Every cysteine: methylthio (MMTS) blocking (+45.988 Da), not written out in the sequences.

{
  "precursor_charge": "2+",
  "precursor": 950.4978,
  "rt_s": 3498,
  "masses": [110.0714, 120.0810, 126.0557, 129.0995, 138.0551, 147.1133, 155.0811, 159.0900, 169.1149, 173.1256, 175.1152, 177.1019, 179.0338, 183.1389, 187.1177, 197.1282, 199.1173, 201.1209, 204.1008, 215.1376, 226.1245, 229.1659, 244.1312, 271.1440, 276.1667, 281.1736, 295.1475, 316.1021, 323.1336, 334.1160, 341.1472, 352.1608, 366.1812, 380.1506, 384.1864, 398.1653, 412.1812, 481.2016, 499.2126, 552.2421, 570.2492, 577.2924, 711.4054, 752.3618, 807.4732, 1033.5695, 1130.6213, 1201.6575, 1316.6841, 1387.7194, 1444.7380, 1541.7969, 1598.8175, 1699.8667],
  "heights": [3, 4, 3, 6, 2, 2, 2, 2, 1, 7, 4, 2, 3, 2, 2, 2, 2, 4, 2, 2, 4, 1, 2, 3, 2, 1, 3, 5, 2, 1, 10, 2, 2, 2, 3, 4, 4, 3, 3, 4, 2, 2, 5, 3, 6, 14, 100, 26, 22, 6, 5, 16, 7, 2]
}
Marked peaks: {"276.1667": "y2+", "807.4732": "y7+", "1033.5695": "y9+", "1130.6213": "y10+", "1201.6575": "y11+", "1316.6841": "y12+", "1387.7194": "y13+", "1444.7380": "y14+", "1541.7969": "y15+", "1598.8175": "y16+", "1699.8667": "y17+", "201.1209": "b2+", "752.3618": "b9-H2O+", "173.1256": "a2+", "155.0811": "internal-GP", "197.1282": "internal-IT-H2O", "215.1376": "internal-IT", "341.1472": "internal-PGAD", "412.1812": "internal-PGADA", "120.0810": "immonium F"}
Peptide candidates:
* SITGPGADAPPEGLFTITR - 0.99
Modifications: none
Precursor mass error: +3.8 ppm
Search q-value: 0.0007
Observed mass: 1898.981 Da

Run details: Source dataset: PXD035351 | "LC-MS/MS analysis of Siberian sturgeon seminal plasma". The sample was sourced from Acipenser baerii. Experimental condition: material: seminal plasma; treatment: LH-RH injection. Enzymatic digestion was performed using trypsin. Which instrument? Orbitrap Exploris 480.